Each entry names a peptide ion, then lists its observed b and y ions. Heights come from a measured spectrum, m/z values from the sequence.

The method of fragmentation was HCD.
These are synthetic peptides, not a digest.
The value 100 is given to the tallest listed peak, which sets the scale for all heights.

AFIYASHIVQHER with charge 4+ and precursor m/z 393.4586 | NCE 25
175.119/4 = y1
219.113/16 = b2
304.162/3 = y2
334.677/2 = y5++
335.846/4 = y8+++
359.525/4 = y9+++
391.219/3 = y6++
413.879/23 = y10+++
441.220/7 = y3
451.574/9 = y11+++
459.749/21 = y7++
495.260/1 = b4
500.597/1 = y12+++
503.265/28 = y8++
538.783/68 = y9++
569.279/11 = y4
620.315/100 = y10++
668.347/24 = y5
676.857/4 = y11++
781.432/14 = y6
918.490/2 = y7
1005.522/2 = y8

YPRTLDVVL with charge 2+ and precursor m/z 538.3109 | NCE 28
132.102/15 = y1
231.170/15 = y2
373.695/10 = b6++
423.229/8 = b7++
472.764/2 = b8++
631.356/2 = b5
746.383/37 = b6
845.452/100 = b7
944.520/30 = b8

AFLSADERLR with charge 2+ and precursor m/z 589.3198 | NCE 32
175.119/50 = y1
219.113/100 = b2
288.203/12 = y2
332.197/22 = b3
344.690/8 = y5++
380.209/7 = y6++
419.229/9 = b4
423.725/24 = y7++
444.304/18 = y3
480.267/63 = y8++
490.266/2 = b5
553.801/37 = y9++
573.347/47 = y4
605.293/10 = b6
688.374/10 = y5
734.336/2 = b7
759.411/11 = y6
846.443/33 = y7
890.437/13 = b8
959.527/16 = y8
1003.521/11 = b9

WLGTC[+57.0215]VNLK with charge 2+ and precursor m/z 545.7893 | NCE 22
147.113/2 = y1
260.197/1 = y2
300.171/36 = b2
357.192/3 = b3
374.240/3 = y3
452.750/2 = y8++
458.240/2 = b4
473.308/2 = y4
633.339/5 = y5
734.387/6 = y6
791.408/100 = y7
904.492/13 = y8

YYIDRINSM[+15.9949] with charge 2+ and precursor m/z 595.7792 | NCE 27
166.053/18 = y1
253.085/18 = y2
327.134/36 = b2
367.128/5 = y3
432.716/2 = y7++
440.218/2 = b3
480.212/1 = y4
514.247/2 = y8++
636.313/5 = y5
711.346/7 = b5
751.340/35 = y6
824.430/8 = b6
864.424/100 = y7
938.473/18 = b7
1025.505/9 = b8
1027.488/20 = y8

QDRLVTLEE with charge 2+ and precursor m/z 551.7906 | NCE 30
148.060/73 = y1
277.103/26 = y2
306.677/4 = b5++
357.201/18 = b6++
390.187/6 = y3
400.194/4 = b3
413.743/7 = b7++
478.264/6 = b8++
491.235/5 = y4
513.278/9 = b4
612.346/52 = b5
713.394/80 = b6
826.478/100 = b7
859.488/4 = y7
955.521/60 = b8
974.515/2 = y8